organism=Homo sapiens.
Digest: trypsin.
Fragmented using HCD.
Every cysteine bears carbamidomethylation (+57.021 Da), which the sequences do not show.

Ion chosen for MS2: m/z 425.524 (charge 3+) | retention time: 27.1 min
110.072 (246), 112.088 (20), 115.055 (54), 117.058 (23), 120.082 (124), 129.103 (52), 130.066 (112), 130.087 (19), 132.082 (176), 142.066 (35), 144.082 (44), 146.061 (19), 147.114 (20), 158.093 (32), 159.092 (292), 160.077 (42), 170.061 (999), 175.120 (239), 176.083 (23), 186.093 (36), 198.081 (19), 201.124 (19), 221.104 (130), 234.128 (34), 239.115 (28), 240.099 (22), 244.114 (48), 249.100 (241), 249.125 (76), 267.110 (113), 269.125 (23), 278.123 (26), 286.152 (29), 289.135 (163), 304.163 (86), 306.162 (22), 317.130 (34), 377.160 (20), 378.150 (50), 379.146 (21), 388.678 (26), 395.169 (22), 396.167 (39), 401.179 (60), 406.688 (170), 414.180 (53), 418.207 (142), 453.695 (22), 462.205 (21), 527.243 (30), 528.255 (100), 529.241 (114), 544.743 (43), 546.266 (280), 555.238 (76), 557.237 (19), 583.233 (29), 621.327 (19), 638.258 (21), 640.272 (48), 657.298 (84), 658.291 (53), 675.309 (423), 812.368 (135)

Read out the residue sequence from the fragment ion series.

The neutral mass is 1273.550 Da for the 3+ precursor at m/z 425.524.

y ions, from the C-terminus, starting at water plus a proton (19.018):
y1 175.120: +156.102 = R
y2 304.163: +129.043 = E
y3 418.207: +114.044 = N
y4 546.266: +128.059 = Q
y5 675.309: +129.043 = E
y6 812.368: +137.059 = H
Beyond the last y ion, up to the whole peptide (MH+): 462.19 = a gap of unknown composition

These steps get as far as {462.19}HEQNER, leaving the gaps open.

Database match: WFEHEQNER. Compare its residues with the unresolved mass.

462.19: WFE, 462.190 by calculation
Its calculated mass is 1273.548 Da, and the precursor gives 1273.550.

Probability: 99%
Annotated peaks:
- 110.072: Imm-H
- 112.088: Imm-R-NH3
- 120.082: Imm-F
- 158.093: y1-NH3
- 159.092: Imm-W
- 175.120: y1
- 239.115: internal-EH-CO
- 249.100: internal-EH-H2O
- 267.110: internal-EH
- 286.152: y2-H2O
- 304.163: y2
- 306.162: a2
- 377.160: internal-HEQ-H2O
- 395.169: internal-HEQ
- 396.167: internal-FEH-H2O
- 401.179: y3-NH3
- 406.688: y6^2+
- 414.180: internal-FEH
- 418.207: y3
- 462.205: y7-H2O^2+
- 528.255: y4-H2O
- 529.241: y4-NH3
- 544.743: y8^2+
- 546.266: y4
- 657.298: y5-H2O
- 675.309: y5
- 812.368: y6